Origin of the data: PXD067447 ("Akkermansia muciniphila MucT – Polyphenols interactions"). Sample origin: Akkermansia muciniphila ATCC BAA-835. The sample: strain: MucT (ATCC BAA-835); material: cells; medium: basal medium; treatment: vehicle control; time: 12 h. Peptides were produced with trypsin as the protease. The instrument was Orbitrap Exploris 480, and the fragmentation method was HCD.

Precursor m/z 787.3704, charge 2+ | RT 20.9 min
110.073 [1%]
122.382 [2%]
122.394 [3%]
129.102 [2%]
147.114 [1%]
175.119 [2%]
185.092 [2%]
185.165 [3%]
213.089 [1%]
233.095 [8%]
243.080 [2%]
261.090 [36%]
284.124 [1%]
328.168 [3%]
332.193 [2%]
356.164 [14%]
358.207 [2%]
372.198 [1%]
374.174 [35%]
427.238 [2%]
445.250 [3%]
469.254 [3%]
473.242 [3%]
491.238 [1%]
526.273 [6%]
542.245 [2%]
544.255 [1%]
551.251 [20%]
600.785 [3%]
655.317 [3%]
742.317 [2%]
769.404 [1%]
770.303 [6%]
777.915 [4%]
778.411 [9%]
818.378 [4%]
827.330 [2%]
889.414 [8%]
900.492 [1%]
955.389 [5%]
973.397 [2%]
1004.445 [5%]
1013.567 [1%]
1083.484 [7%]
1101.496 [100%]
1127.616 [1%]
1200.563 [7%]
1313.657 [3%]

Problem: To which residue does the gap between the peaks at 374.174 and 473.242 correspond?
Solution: gap=99.068; residue=valine (V); residue mass=99.068

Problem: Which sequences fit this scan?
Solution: {"EMLVPDAYEGHGQK": "99%"}

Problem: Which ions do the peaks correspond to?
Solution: 110.073 [immonium H]; 129.102 [y1-H2O]; 147.114 [y1]; 185.092 [PD-CO internal]; 213.089 [PD internal]; 233.095 [a2]; 243.080 [b2-H2O]; 261.090 [b2]; 284.124 [PDA internal]; 332.193 [y3]; 356.164 [b3-H2O]; 374.174 [b3]; 445.250 [a4]; 469.254 [y4]; 473.242 [b4]; 526.273 [y5]; 542.245 [y10-H2O²⁺]; 551.251 [y10²⁺]; 600.785 [y11²⁺]; 655.317 [y6]; 818.378 [y7]; 889.414 [y8]; 1004.445 [y9]; 1083.484 [y10-H2O]; 1101.496 [y10]; 1200.563 [y11]; 1313.657 [y12]

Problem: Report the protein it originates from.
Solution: Dihydroorotase (pyrC, B2UP66), residues 305 to 318.